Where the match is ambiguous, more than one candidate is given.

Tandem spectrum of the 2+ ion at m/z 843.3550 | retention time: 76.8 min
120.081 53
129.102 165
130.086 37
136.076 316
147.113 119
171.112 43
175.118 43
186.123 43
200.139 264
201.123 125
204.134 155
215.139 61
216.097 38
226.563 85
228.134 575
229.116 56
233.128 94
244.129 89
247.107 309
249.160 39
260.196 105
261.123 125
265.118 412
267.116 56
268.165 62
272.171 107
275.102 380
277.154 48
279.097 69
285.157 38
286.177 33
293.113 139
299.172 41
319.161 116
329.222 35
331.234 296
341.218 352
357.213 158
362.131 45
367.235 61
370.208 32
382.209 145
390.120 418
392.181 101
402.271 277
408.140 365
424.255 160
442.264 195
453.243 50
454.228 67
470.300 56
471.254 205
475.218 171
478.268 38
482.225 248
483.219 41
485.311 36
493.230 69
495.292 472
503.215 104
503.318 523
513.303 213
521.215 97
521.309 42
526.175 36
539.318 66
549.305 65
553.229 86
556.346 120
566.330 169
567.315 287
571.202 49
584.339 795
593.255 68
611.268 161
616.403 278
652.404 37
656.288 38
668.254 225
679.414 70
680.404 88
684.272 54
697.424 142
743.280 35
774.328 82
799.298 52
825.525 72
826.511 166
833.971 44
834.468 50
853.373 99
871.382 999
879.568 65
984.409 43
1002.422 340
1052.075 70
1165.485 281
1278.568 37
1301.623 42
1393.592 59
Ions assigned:
ion	m/z
y7	871.382
a2	265.118
b2-H2O	275.102
b3	408.140
y8	1002.422
imm Y	136.076
y9	1165.485
y4	482.225
int(PYEYD)	668.254
y1-H2O	129.102
y5	611.268
y2	204.134
b2	293.113
y1	147.113
y3	319.161
b4-H2O	503.215
int(YDI)	392.181
y7-H2O	853.373
int(PYEY)	553.229
y6	774.328
y5-H2O	593.255
y11	1393.592
int(YEYD)	571.202
y2-H2O	186.123
y8-H2O	984.409
y10	1278.568
y1-NH3	130.086
Likeliest peptide: EYDIYMPYEYDGK
Chance of being right: 99%
Monoisotopic mass: 1684.6967 Da
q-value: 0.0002
Source protein: Methyl-accepting chemotaxis protein (Ferpe_0367, H9UAG4)
Location: 142-154
Observed mass: 1684.695 Da

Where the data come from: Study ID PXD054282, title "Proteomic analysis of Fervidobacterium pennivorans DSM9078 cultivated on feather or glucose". In terms of species, the sample is from Fervidobacterium pennivorans DSM 9078. Conditions of this sample: strain: DSM 9078; genome: CP003260. Proteolysis: trypsin. Mass spectrometer used: Orbitrap Exploris 480.